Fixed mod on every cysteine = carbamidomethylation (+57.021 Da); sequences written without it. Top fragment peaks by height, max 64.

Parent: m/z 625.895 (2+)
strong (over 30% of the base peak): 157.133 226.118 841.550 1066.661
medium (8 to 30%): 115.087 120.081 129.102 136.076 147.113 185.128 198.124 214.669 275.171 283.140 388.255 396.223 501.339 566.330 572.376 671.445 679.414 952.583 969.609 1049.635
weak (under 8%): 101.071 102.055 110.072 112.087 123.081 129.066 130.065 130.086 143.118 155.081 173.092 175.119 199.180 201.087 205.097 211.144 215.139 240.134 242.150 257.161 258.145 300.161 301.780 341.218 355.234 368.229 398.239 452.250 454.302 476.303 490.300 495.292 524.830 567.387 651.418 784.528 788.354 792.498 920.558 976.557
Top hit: ALPQGLVALLQK
Conf.: high
Other possibilities: n/a
Modified residues: none | Formula: C58H103N15O15 | Monoisotopic mass: 1249.7758 Da | Share of listed intensity explained: 80% | Cleavages seen: 10 of 11 | Neutral mass: 1249.775 Da | Residues whose order the peaks leave open: A1-L2
Ions assigned: 1066.661 = y10, 841.550 = y8, 226.118 = PQ internal, 157.133 = a2, 671.445 = y6, 572.376 = y5, 969.609 = y9, 147.113 = y1, 679.414 = b7, 1049.635 = y10-NH3, 129.102 = y1-H2O, 198.124 = PQ-CO internal, 185.128 = b2, 275.171 = y2, 283.140 = PQG internal, 388.255 = y3, 952.583 = y9-NH3, 501.339 = y4, 566.330 = PQGLVA internal, 396.223 = LPQG internal, 495.292 = PQGLV internal, 258.145 = y2-NH3, 784.528 = y7, 101.071 = Q immonium, 130.086 = y1-NH3, 257.161 = y2-H2O, 341.218 = GLVA internal, 651.418 = a7, 211.144 = LP internal, 242.150 = LQ internal, 355.234 = LLQ internal, 398.239 = QGLV internal

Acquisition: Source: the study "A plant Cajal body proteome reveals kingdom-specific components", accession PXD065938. Sample organism: Nicotiana benthamiana. Experimental condition: material: leaf; extract: streptavidin-enriched biotinylated proteins; treatment: biotin labelling; method: Q Exactive HF, top7; pooled peak list. Protein cleavage by trypsin. Fragment m/z values are singly charged equivalents where a charge could be assigned, and as recorded otherwise.